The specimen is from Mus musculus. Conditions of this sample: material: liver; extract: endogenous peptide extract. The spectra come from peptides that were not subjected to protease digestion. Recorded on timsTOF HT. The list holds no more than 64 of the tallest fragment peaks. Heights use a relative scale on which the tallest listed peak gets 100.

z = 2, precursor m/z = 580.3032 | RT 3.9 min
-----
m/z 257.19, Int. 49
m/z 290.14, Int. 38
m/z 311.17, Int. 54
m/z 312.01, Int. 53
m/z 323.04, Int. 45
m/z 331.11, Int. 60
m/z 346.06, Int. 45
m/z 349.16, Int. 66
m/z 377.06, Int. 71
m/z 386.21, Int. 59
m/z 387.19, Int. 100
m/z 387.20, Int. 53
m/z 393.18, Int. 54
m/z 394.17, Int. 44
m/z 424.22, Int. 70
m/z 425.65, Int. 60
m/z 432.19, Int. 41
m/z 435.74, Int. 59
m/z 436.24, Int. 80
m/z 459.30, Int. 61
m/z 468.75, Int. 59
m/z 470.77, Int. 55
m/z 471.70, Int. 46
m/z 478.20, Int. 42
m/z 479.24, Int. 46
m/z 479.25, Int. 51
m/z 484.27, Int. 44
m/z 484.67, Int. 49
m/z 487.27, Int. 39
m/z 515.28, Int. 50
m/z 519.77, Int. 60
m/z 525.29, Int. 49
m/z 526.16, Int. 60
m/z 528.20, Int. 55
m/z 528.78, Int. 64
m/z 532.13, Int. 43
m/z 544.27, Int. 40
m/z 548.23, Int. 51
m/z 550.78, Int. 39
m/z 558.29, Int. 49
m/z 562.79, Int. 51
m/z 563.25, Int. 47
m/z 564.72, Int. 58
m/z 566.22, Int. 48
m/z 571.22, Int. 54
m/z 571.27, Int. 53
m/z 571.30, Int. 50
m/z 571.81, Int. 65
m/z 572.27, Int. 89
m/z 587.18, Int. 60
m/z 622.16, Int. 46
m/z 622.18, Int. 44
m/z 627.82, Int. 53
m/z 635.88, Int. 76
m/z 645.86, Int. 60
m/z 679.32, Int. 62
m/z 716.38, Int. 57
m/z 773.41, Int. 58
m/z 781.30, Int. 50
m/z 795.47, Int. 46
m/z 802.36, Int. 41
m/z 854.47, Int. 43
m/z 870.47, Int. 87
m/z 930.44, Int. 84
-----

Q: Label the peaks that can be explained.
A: 290.14 [y3 +PSS] | 387.19 [y4 +P] | 572.27 [y6 +QG] | 802.36 [y8 +TE] | 930.44 [y9 +K] | 459.30 [b4] | 716.38 [b6 +EQ] | 773.41 [b7 +G] | 870.47 [b8 +P] | 435.74 [b8^2] | 484.27 [b9^2 +P] | 571.30 [precursor-H2O^2]

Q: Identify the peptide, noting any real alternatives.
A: TKKTEQGPPSS [secure, 99%]

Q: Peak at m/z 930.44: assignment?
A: The annotation at m/z 930.44 is y9, which stands for the last 9 residues (KTEQGPPSS), charge 1+.

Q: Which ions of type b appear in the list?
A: b4, b6, b7, b8 and b9.